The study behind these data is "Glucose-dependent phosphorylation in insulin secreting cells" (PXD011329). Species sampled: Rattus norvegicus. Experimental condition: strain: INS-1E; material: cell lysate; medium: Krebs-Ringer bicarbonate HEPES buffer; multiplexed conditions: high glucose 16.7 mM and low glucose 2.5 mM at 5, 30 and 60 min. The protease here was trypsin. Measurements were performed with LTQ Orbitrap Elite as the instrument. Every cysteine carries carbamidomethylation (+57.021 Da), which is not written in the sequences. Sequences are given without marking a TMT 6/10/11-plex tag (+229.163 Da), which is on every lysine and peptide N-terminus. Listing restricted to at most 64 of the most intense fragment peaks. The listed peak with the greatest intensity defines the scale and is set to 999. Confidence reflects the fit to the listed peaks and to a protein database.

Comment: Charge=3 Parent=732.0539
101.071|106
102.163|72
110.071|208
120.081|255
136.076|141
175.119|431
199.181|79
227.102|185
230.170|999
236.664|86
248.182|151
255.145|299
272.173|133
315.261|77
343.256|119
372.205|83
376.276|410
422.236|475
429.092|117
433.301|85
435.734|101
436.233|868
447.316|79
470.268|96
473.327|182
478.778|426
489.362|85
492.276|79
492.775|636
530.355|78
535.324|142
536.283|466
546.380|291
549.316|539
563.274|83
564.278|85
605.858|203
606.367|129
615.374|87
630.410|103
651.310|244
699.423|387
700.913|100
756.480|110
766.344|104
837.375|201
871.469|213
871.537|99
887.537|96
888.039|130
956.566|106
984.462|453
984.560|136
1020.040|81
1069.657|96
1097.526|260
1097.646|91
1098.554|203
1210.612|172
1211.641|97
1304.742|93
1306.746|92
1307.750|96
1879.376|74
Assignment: RNENQLIIFADDTYPR
Confidence: 99%
Mods: only the fixed ones
Calculated mass: 2193.1381 Da
Error: +0.8 ppm
Matched intensity: 49%
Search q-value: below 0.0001
Measured neutral mass: 2193.140 Da
Peak annotations: [(101.071, "imm(Q)"), (120.081, "imm(F)"), (136.076, "imm(Y)"), (175.119, "y1"), (230.170, "cleaved tag"), (255.145, "y2-NH3"), (272.173, "y2"), (372.205, "b4++"), (436.233, "b5++"), (492.775, "b6++"), (536.283, "y4"), (549.316, "b7++"), (605.858, "b8++"), (651.310, "y5"), (766.344, "y6"), (837.375, "y7"), (871.469, "b5"), (1097.526, "y9"), (1210.612, "y10")]